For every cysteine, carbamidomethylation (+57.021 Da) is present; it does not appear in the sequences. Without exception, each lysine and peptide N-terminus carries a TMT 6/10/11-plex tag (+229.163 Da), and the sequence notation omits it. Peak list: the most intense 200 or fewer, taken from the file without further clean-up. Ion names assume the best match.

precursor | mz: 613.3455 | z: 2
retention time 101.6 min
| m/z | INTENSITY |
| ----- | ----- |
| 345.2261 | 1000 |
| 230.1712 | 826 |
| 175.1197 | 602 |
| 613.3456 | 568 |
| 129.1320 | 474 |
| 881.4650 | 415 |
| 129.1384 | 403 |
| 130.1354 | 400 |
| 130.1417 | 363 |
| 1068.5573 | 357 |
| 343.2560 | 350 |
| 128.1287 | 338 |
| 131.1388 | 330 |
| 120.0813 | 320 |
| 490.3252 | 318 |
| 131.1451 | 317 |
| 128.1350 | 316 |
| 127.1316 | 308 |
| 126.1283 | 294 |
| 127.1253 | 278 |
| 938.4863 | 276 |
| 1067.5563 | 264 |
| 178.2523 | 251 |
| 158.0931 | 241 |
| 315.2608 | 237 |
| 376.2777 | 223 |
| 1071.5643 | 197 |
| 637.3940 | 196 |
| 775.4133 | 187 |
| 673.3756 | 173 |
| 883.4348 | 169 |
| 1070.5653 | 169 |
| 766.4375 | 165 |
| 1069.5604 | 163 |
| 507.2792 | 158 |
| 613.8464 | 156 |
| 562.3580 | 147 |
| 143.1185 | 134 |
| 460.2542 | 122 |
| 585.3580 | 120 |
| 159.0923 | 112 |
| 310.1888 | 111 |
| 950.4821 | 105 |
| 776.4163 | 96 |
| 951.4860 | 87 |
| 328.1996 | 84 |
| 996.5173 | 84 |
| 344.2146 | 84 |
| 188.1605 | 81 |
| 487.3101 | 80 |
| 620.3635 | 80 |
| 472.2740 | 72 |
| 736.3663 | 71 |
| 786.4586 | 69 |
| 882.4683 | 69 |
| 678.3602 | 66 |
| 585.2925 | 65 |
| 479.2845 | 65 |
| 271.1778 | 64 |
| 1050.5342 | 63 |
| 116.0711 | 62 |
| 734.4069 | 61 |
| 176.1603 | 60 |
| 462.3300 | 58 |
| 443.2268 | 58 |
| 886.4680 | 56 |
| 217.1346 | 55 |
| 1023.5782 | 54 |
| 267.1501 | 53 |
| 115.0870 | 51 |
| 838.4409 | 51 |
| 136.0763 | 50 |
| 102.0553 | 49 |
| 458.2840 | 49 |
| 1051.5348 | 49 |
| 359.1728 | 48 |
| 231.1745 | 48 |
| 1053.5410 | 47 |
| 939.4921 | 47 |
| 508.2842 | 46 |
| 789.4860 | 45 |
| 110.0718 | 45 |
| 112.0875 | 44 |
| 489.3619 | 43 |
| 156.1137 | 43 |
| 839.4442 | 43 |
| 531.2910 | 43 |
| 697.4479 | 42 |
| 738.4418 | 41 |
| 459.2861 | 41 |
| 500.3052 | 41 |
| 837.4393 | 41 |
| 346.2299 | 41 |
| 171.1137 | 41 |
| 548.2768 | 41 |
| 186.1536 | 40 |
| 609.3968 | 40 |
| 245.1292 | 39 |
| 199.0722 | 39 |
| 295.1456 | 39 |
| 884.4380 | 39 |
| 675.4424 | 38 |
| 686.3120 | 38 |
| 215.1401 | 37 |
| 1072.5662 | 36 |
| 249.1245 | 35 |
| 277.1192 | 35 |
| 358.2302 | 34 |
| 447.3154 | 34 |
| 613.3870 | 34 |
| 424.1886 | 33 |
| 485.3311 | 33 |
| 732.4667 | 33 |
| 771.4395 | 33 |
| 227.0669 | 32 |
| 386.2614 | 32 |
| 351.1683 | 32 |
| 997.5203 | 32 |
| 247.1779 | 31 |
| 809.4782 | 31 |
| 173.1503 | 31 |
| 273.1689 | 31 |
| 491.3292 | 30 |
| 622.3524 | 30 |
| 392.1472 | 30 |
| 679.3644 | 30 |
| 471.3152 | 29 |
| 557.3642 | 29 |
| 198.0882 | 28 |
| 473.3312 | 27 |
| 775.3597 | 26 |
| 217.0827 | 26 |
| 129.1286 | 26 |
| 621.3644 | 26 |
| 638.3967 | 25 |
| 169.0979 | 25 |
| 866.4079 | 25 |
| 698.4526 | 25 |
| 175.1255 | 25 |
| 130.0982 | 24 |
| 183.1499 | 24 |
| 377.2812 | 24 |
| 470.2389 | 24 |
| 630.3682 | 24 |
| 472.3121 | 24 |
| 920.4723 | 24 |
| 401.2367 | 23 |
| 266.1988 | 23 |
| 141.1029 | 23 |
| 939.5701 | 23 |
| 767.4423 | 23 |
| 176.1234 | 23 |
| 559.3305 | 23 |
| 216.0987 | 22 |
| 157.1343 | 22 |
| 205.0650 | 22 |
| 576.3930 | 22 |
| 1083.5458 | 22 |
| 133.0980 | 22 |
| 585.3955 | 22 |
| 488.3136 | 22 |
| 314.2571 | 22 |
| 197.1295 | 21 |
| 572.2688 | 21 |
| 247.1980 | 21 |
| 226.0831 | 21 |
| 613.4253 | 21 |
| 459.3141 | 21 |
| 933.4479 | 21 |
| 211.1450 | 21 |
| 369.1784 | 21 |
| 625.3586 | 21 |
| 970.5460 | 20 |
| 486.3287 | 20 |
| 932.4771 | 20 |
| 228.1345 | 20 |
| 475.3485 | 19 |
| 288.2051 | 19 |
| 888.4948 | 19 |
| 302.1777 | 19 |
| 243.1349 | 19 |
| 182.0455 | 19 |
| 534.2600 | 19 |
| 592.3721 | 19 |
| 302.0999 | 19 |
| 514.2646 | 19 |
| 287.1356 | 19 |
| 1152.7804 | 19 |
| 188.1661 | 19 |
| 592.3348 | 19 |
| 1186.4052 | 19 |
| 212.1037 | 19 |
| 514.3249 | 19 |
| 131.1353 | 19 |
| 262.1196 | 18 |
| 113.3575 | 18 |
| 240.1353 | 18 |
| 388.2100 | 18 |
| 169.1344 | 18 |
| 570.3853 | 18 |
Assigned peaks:
- 102.06: immonium E
- 112.09: immonium R-NH3
- 120.08: immonium F
- 126.13: tag reporter
- 127.13: tag reporter
- 127.13: tag reporter
- 128.13: tag reporter
- 128.14: tag reporter
- 129.13: tag reporter
- 129.13: tag reporter
- 129.14: tag reporter
- 130.14: tag reporter
- 130.14: tag reporter
- 131.14: tag reporter
- 131.14: tag reporter
- 131.15: tag reporter
- 143.12: int GL-CO
- 158.09: y1-NH3
- 171.11: int GL
- 175.12: y1
- 176.12: y1 M+1
- 230.17: cleaved tag
- 231.17: cleaved tag M+1
- 249.12: int FE-CO
- 267.15: int FF-CO
- 271.18: y2-NH3
- 277.12: int FE
- 288.21: y2
- 295.15: int FF
- 302.10: int EDG
- 315.26: a1
- 328.20: y3-NH3
- 343.26: b1
- 345.23: y3
- 346.23: y3 M+1
- 392.15: int FED
- 424.19: int FFE
- 443.23: y4-NH3
- 460.25: y4
- 462.33: a2
- 472.31: b2-H2O
- 490.33: b2
- 491.33: b2 M+1
- 572.27: y5-NH3
- 609.40: a3
- 613.35: p²⁺
- 613.85: p²⁺ M+1
- 637.39: b3
- 638.40: b3 M+1
- 736.37: y6
- 738.44: a4
- 766.44: b4
- 767.44: b4 M+1
- 866.41: y7-NH3
- 881.47: b5
- 882.47: b5 M+1
- 883.43: y7
- 884.44: y7 M+1
- 920.47: b6-H2O
- 938.49: b6
- 939.49: b6 M+1
Call: LFFEDGLR
Chance of being right: 0.99
Other possibilities: none
Chemical formula: C55[13C]4H89N12[15N]O15
Theoretical neutral mass: 1224.6706 Da
Intensity explained: 61%
Bonds covered: 7 of 7
Taxon: Desulfitobacterium hafniense

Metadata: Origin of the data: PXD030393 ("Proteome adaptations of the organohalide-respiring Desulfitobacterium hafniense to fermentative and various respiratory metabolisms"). Origin (species): Desulfitobacterium hafniense DCB-2. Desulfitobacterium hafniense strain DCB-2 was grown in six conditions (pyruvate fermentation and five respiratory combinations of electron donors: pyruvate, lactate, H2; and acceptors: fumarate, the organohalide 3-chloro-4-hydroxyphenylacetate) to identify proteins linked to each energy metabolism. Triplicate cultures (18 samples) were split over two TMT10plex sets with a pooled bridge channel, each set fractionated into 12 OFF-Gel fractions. Conditions of this sample: strain: DCB-2; material: cells; extract: OFF-Gel peptide fraction; fraction: 02. The peptides result from digestion with trypsin. Acquisition: HCD on Orbitrap Fusion Lumos.